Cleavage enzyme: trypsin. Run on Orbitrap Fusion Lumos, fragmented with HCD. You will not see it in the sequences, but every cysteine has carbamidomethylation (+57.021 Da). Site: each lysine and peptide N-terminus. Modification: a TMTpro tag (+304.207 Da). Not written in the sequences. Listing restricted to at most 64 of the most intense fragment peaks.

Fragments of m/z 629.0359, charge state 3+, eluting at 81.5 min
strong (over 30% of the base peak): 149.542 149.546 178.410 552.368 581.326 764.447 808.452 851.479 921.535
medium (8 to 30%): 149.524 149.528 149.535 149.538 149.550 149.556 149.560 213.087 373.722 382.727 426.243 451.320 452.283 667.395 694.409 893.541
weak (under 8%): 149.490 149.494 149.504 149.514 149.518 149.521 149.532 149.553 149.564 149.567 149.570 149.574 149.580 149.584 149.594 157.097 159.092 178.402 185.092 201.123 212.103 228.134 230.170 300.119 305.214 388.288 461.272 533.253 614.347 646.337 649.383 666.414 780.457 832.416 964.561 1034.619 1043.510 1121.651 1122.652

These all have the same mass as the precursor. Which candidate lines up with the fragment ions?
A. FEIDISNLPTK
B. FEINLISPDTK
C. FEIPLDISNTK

Best fit: B
In terms of matched b and y ions, the counts are 5 for A, 15 for B and 6 for C.

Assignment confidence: very strong, 99%
Identified fragments: 157.097 int. SP-CO, 185.092 int. SP, 201.123 int. IS, 213.087 int. PD, 228.134 int. IN, 300.119 int. SPD, 305.214 intact tag, 373.722 y_4-H2O 2+, 382.727 y_4 2+, 426.243 y_5 2+, 451.320 y_1, 452.283 b_1, 552.368 y_2, 581.326 b_2, 649.383 y_3-H2O, 666.414 a_3, 667.395 y_3, 694.409 b_3, 764.447 y_4, 780.457 a_4, 808.452 b_4, 851.479 y_5, 893.541 a_5, 921.535 b_5, 964.561 y_6, 1034.619 b_6, 1121.651 b_7, 1122.652 b_7 M+1